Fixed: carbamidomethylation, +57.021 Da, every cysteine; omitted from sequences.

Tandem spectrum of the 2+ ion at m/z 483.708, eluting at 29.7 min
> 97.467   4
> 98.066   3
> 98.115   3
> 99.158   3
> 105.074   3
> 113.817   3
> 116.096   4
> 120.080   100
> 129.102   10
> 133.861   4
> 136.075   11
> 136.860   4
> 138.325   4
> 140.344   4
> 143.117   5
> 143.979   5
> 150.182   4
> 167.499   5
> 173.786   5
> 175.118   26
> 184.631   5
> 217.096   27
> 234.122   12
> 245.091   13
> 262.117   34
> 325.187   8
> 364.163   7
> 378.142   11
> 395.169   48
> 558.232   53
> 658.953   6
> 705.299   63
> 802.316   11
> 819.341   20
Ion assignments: 175.118 y1 | 395.169 y3 | 558.232 y4 | 705.299 y5 | 819.341 y6 | 262.117 b2 | 378.142 y3-NH3 | 802.316 y6-NH3 | 245.091 b2-NH3 | 234.122 a2 | 120.080 Imm-F | 136.075 Imm-Y
Peptide matches:
* FNFYGM(+31.99)R	high, 85%
Modified residues: dioxidation on M6
Elemental formula: C44H59N11O12S
Calculated monoisotopic mass: 965.4065 Da
Bond coverage: 5 of 6
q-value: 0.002
Taxon: Flavobacterium johnsoniae
Residues the ladder does not order: G5-M6

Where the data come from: Species sampled: Flavobacterium johnsoniae UW101. The study characterises the O-glycoproteome of the gliding Bacteroidota bacterium Flavobacterium johnsoniae, identifying glycosylation sites and the major glycan structure. Cells were fractionated into membrane (cell envelope), soluble and culture fluid fractions. Each fraction was separated by SDS-PAGE into 12 bands and analysed. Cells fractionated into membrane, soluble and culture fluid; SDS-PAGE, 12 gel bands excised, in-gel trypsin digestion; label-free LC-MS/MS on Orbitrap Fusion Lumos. The sample: strain: UW101; material: soluble fraction; extract: SDS-PAGE gel bands, trypsin digest. Enzymatic digestion was performed using trypsin. Acquired on Orbitrap Fusion Lumos.